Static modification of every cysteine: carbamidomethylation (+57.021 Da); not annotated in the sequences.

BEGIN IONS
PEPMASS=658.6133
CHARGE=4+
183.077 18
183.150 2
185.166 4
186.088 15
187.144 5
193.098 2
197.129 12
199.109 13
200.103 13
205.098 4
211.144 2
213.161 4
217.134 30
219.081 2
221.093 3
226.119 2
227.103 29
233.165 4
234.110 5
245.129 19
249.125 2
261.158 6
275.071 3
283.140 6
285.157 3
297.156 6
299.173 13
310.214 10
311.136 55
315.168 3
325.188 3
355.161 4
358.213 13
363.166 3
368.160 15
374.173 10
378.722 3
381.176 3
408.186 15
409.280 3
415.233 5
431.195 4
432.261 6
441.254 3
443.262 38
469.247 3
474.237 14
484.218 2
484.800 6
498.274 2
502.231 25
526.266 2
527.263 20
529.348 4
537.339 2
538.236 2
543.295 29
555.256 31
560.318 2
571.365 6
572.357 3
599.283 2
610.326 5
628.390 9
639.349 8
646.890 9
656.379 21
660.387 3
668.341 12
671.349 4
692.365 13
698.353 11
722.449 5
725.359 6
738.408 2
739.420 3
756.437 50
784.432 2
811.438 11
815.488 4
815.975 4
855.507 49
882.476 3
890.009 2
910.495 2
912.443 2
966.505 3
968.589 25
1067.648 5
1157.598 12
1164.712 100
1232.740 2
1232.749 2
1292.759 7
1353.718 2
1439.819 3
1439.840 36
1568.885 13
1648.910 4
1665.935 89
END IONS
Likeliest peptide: (-17.03)-QAQPFLGQLPEFGAPVIVGQKPAQK, very high, 99%
Mods: cyclisation to pyroglutamate on the N-terminus | Error: +0.8 ppm | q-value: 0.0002 | Protein: Biotin carboxylase (SMACR_09567, A0A8S8ZG96) | Residues: 769-793 | Organism: Sordaria macrospora | Observed mass: 2630.424 Da | Order taken from the database: Q1-A2, G13-A14, P15-V16, G19-K21, P22-K25
Assignments:
ion	m/z
y4+	443.262
y7+	756.437
y7++	378.722
y8+	855.507
y9+	968.589
y9++	484.800
y11+	1164.712
y13+	1292.759
y13++	646.890
y14+	1439.840
y15+	1568.885
y16+	1665.935
y17++	890.009
b2+	183.077
b3+	311.136
b4+	408.186
b5+	555.256
b6+	668.341
b7+	725.359
b9+	966.505
y16-NH3+	1648.910
b5-NH3+	538.236
a3+	283.140
a5+	527.263
int(LP-CO)	183.150
int(VI-CO)	185.166
int(GQ)	186.088
int(PV)	197.129
int(PE-CO)	199.109
int(AQ)	200.103
int(FG)	205.098
int(LP)	211.144
int(VI)	213.161
int(PF-CO)	217.134
int(QP)	226.119
int(PE)	227.103
int(FL-CO)	233.165
int(PF)	245.129
int(FL)	261.158
int(VGQ)	285.157
int(AQP)	297.156
int(LGQ)	299.173
int(PVI)	310.214
int(GAPV)	325.188
int(PFL)	358.213
int(PEF)	374.173
int(PVIV)	409.280
int(PFLG)	415.233
int(PEFG)	431.195
int(PEFGA)	502.231
int(PFLGQ)	543.295
int(PEFGAP)	599.283
int(PFLGQL)	656.379

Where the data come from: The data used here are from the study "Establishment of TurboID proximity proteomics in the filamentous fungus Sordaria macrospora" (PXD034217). Sample from Sordaria macrospora. Protease: trypsin. These spectra were measured on Q Exactive HF. Fragment peaks have been charge-reduced to 1+ wherever their charge could be determined.